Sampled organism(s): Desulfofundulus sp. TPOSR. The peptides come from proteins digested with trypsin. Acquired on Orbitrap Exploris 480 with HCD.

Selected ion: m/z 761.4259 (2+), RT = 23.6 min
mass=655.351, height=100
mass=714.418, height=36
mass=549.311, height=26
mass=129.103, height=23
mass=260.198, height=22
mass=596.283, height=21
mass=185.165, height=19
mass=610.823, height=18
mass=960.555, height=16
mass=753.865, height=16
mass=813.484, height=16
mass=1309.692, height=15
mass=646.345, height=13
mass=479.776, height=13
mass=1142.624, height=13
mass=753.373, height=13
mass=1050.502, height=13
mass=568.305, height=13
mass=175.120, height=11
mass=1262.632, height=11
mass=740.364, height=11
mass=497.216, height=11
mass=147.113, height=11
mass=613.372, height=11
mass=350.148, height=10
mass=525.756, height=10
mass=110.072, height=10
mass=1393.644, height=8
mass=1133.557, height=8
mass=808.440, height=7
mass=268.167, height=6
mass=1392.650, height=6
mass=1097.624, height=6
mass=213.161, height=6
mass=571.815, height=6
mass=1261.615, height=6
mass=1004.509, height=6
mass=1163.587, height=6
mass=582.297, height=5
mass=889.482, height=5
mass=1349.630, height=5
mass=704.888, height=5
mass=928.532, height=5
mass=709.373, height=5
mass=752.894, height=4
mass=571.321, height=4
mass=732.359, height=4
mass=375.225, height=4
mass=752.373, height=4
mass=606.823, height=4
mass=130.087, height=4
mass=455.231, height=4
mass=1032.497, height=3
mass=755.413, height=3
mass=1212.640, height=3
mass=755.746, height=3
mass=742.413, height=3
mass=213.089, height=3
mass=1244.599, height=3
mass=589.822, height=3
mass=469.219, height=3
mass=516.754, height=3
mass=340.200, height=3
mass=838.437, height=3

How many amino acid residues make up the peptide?
13 residues.

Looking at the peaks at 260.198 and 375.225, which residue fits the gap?
A residue mass of 115.027, that of aspartate (D), matches the observed gap of 115.027.

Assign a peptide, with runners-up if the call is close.
1. LVPDHFVPNKDIK | confident, 99%

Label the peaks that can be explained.
Imm-H: 110.07
y1-H2O+: 129.10
y1-NH3+: 130.09
y1+: 147.11
a2+: 185.17
int PD: 213.09
b2+: 213.16
y2+: 260.20
int PNK: 340.20
int PDH: 350.15
y3+: 375.23
int PDHF: 497.22
y9++: 549.31
int PDHFV: 596.28
y10++: 606.82
y11-H2O++: 646.35
y11++: 655.35
y12++: 704.89
b6+: 709.37
y6+: 714.42
b7+: 808.44
y7+: 813.48
y8+: 960.56
y9+: 1097.62
y10+: 1212.64
y11+: 1309.69